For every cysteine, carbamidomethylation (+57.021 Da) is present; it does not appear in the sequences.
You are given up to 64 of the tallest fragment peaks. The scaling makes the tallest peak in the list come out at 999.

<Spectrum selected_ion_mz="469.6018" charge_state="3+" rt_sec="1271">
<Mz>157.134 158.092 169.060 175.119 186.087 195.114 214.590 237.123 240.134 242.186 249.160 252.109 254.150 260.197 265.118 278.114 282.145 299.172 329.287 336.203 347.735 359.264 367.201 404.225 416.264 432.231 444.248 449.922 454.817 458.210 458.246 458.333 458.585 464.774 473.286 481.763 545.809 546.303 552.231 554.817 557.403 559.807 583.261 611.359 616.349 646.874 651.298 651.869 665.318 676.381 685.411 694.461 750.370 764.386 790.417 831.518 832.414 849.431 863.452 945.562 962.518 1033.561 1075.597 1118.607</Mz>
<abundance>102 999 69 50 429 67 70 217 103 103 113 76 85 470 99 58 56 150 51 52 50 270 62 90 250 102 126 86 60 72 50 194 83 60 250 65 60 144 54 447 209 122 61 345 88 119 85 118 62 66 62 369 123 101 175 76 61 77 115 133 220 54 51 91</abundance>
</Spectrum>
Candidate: NALYNHHVVVLK, 99%
Formula: C65H103N19O16; Calculated mass: 1405.7830 Da; Bond coverage: 10 of 11; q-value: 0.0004; Precursor neutral mass: 1405.784 Da; Order not shown by the fragments: L11-K12
Fragment assignments: 260.197 is y2, 359.264 is y3, 458.333 is y4, 557.403 is y5, 694.461 is y6, 347.735 is y6^2+, 831.518 is y7, 416.264 is y7^2+, 945.562 is y8, 473.286 is y8^2+, 554.817 is y9^2+, 611.359 is y10^2+, 646.874 is y11^2+, 186.087 is b2, 299.172 is b3, 242.186 is y2-H2O, 464.774 is y8-NH3^2+, 546.303 is y9-NH3^2+, 169.060 is b2-NH3, 282.145 is b3-NH3, 158.092 is a2, 252.109 is int(NH), 278.114 is int(YN), 336.203 is int(HVV), 552.231 is int(YNHH)

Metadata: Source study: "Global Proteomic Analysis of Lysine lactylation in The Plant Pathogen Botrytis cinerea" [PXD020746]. Sample conditions: organism: Botrytis cinerea; strain: B05.10; material: mycelium; genotype: wild type; medium: YEPD; extract: anti-lactyllysine enriched tryptic peptides. For digestion, trypsin was used. Mass spectrometer Q Exactive HF, fragmentation HCD.